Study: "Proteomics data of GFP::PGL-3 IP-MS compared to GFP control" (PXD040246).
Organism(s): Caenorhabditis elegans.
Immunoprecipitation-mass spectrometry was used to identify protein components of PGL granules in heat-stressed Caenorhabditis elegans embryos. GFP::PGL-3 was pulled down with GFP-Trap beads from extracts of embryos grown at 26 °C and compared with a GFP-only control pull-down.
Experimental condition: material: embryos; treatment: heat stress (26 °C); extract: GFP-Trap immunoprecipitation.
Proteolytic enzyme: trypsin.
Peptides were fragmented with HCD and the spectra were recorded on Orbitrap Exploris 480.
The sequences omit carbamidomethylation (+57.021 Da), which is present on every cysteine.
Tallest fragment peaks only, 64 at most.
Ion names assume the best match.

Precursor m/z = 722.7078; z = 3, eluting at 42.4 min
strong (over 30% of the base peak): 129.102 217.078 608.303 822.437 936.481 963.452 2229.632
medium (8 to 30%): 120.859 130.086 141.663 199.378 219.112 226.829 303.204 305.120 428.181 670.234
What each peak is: y5 = 608.303, y7 = 822.437, y8 = 936.481
Sequences that fit: {"KIDDDTKSDLVNTLQGTFR": "60%"}
Measured neutral mass: 2165.102 Da